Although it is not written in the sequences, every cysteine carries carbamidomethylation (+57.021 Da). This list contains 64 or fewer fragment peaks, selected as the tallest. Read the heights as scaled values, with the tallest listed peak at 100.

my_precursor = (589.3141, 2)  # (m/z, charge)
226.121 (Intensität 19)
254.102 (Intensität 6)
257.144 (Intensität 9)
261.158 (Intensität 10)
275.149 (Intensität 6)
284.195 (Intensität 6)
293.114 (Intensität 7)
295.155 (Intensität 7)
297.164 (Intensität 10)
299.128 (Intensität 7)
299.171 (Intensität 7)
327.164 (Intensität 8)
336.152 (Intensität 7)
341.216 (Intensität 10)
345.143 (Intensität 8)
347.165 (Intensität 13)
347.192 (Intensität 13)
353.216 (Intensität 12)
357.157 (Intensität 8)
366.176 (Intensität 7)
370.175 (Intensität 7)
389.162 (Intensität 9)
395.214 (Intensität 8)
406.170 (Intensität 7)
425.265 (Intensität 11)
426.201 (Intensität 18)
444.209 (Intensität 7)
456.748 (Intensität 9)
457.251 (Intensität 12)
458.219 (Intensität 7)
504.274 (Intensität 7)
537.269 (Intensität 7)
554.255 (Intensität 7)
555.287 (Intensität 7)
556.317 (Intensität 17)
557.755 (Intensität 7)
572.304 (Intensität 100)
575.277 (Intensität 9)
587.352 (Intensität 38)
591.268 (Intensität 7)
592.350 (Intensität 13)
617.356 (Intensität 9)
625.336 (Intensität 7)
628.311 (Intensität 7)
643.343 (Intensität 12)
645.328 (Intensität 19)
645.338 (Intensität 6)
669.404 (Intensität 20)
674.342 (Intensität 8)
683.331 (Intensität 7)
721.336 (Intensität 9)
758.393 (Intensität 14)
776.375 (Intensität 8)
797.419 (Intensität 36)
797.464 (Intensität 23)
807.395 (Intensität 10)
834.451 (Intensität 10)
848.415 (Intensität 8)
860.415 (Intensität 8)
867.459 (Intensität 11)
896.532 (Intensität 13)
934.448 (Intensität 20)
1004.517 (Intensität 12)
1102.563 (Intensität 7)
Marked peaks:
347.192,y3 +AEK
572.304,y5 +PQ
797.419,y7 +PQ
458.219,y4-NH3
555.287,y5-NH3
683.331,y6-NH3
426.201,internal-PQAE
Proposed peptide: [-17.0265]-QVGLPQPQAEK - strong
Elemental formula: C52H84N14O17
Mass error: -0.2 ppm
Matched intensity: 24%
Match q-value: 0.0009
Neutral mass: 1176.614 Da
Likely interfering peptide: AAVSAMPELMR, charge 2, m/z 588.30; its peaks: b7 628.311, y5 645.338, y6 776.375, y8 934.448

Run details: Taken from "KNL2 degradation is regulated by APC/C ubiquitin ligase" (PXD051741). Species: Arabidopsis thaliana. Sample details: extract: IgG bead affinity purification, in-gel tryptic digest. Protein cleavage by trypsin. Instrument of acquisition: maXis.